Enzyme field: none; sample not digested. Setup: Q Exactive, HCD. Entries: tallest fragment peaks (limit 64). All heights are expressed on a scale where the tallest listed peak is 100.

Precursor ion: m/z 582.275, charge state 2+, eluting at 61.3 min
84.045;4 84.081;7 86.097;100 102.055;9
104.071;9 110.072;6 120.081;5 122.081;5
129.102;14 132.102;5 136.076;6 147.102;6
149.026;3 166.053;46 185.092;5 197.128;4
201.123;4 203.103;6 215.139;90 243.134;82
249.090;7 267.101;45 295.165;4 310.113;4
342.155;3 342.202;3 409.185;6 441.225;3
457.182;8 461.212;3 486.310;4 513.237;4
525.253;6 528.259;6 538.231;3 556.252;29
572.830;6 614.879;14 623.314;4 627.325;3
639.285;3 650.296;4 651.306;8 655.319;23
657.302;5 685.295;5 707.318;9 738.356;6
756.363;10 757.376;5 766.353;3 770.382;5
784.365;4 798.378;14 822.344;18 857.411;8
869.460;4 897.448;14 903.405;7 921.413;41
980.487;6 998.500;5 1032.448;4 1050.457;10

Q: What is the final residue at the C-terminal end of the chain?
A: Methionine, i.e. M.

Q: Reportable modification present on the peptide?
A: Yes, it has oxidation on M10.

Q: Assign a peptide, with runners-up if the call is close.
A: LEVDGHFVTM[Oxidation] - confident

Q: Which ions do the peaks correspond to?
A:
ion	m/z
y1	166.053
y2	267.101
y4	513.237
y5	650.296
y6	707.318
y7	822.344
y8	921.413
y8^2+	461.212
y9	1050.457
b2	243.134
b3	342.202
b6	651.306
b7	798.378
b8	897.448
b9	998.500
y2-CH4SO	203.103
y2-H2O	249.090
y8-CH4SO	857.411
y8-H2O	903.405
y9-H2O	1032.448
b9-H2O	980.487
a2	215.139
a6	623.314
a7	770.382
internal-VT	201.123
internal-DGH	310.113
internal-GHF	342.155
internal-VDGH	409.185
internal-GHFV	441.225
internal-DGHF	457.182
immonium E-H2O	84.045
immonium L/I	86.097
immonium E	102.055
immonium H	110.072
immonium F	120.081